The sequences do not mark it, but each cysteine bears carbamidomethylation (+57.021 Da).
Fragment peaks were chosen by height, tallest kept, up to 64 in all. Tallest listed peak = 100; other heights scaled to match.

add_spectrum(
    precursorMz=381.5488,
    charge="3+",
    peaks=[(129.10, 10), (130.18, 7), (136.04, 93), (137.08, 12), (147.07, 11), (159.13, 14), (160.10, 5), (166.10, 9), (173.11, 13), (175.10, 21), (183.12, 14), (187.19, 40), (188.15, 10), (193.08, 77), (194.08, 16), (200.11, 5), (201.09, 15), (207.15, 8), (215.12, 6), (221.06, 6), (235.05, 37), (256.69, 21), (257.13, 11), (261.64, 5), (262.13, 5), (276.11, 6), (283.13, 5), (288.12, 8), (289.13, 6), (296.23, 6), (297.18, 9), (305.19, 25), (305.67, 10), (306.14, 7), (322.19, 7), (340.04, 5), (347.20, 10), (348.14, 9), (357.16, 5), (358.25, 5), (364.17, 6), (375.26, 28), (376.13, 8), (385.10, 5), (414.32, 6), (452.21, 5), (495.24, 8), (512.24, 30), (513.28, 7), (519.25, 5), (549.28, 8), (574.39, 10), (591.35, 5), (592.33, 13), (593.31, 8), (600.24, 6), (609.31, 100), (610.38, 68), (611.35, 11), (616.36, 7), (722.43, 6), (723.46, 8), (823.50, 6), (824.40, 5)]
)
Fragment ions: 175.10 = y1 +R; 288.12 = y2 +L; 375.26 = y3 +S; 512.24 = y4 +H; 256.69 = y4++; 609.31 = y5 +P; 305.19 = y5++; 722.43 = y6 +I; 823.50 = y7 +T; 221.06 = b2 +GY; 495.24 = y4-NH3; 592.33 = y5-NH3; 193.08 = a2; 136.04 = imm Y; 376.13 = y3 isotope; 513.28 = y4 isotope
Candidates:
  GYVTIPHSLR (99%)
Mods: none
Formula: C52H83N15O14
Precursor error: +0.2 ppm
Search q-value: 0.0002
Protein match: Uncharacterized protein (Tery_1090, Q116W8)
Species: Trichodesmium erythraeum
Observed mass: 1141.625 Da

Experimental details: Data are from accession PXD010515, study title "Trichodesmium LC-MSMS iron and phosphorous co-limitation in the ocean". Biological source: Trichodesmium erythraeum IMS101. Sample conditions: strain: IMS101. The protein sample was treated with trypsin for digestion. Tandem mass spectra were obtained on Orbitrap Fusion. The fragment scans are low resolution (about ±0.5 m/z).